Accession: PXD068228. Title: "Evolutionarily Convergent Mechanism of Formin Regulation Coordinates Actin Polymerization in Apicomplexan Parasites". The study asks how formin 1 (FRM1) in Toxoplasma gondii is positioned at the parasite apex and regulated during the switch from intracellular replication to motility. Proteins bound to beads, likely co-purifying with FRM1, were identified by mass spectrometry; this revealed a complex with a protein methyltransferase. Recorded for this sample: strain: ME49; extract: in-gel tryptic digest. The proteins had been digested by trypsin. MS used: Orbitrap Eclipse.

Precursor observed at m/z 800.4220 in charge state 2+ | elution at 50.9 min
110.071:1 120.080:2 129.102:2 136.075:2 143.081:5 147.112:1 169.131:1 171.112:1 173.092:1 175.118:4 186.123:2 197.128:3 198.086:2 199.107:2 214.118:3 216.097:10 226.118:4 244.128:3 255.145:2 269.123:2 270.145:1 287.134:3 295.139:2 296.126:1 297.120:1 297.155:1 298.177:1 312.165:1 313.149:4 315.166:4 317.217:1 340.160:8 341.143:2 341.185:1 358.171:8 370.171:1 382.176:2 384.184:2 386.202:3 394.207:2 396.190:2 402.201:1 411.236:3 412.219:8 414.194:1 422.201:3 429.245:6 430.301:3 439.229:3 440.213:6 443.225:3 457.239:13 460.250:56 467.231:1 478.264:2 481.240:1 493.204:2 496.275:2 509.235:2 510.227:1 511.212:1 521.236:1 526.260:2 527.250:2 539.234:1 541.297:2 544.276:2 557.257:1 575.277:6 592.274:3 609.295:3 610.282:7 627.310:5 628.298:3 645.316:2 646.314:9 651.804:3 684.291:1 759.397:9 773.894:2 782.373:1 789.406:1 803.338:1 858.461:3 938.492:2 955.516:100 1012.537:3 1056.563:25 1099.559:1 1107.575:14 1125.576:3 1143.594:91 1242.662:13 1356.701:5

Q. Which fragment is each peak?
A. {"175.118": "y1", "460.250": "y4", "575.277": "y5", "646.314": "y6", "759.397": "y7", "858.461": "y8", "955.516": "y9", "478.264": "y9(2+)", "1056.563": "y10", "1143.594": "y11", "1242.662": "y12", "1356.701": "y13", "143.081": "b2", "244.128": "b3", "358.171": "b4", "457.239": "b5", "544.276": "b6", "645.316": "b7", "443.225": "y4-NH3", "938.492": "y9-NH3", "1125.576": "y11-H2O", "226.118": "b3-H2O", "340.160": "b4-H2O", "341.143": "b4-NH3", "439.229": "b5-H2O", "440.213": "b5-NH3", "526.260": "b6-H2O", "627.310": "b7-H2O", "429.245": "a5", "169.131": "internal PV-CO", "171.112": "internal TP-CO", "173.092": "internal AT", "186.123": "internal NV-CO", "197.128": "internal PV", "198.086": "internal TN-H2O", "199.107": "internal TP", "214.118": "internal NV", "216.097": "internal TN", "269.123": "internal ATN-H2O", "287.134": "internal ATN", "297.155": "internal TNV-H2O", "298.177": "internal TPV", "315.166": "internal TNV", "386.202": "internal ATNV", "496.275": "internal PVLAD"}

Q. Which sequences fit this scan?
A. {"AATNVSTPVLADPTSR": "99%"}

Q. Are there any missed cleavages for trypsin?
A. There are none.

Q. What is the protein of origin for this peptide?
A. TFIIS N-terminal domain-containing protein (TGME49_269710, S8EY76), residues 100 to 115.